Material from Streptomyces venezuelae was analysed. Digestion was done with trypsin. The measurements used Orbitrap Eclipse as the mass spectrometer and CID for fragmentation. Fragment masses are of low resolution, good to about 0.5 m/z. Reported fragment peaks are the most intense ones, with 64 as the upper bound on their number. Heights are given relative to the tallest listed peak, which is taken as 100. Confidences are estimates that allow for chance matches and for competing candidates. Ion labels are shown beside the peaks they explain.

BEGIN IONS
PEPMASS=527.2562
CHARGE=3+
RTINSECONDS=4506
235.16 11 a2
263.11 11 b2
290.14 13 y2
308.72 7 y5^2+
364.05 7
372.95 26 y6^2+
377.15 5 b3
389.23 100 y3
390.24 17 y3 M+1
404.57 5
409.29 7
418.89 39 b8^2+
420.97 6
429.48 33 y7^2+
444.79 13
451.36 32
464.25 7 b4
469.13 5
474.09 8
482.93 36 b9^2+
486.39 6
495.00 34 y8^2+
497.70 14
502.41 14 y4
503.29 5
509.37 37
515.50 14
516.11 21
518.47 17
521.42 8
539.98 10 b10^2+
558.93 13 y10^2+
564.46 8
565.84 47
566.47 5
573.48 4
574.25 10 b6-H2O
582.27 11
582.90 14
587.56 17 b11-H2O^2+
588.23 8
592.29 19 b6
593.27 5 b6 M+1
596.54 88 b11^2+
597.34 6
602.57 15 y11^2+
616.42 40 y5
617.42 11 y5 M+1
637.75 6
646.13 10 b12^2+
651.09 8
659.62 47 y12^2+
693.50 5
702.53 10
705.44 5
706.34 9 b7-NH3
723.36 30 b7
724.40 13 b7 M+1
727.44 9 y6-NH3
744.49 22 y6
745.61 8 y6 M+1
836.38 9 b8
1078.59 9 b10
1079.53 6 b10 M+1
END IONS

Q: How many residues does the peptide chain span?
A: 14 residues in total.

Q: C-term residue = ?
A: It is arginine (R).

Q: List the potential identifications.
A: DFNSGAMIQNIVDR
Assignment confidence: 99%
Other contenders: none in contention

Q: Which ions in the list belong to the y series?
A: y2, y3, y4, y5, y6, y7, y8, y10, y11 and y12.

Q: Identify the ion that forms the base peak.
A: The peak at m/z 389.23 comes from y3, that is, the last 3 residues (VDR), charge 1+.

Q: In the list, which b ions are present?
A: b2, b3, b4, b6, b7, b8, b9, b10, b11 and b12.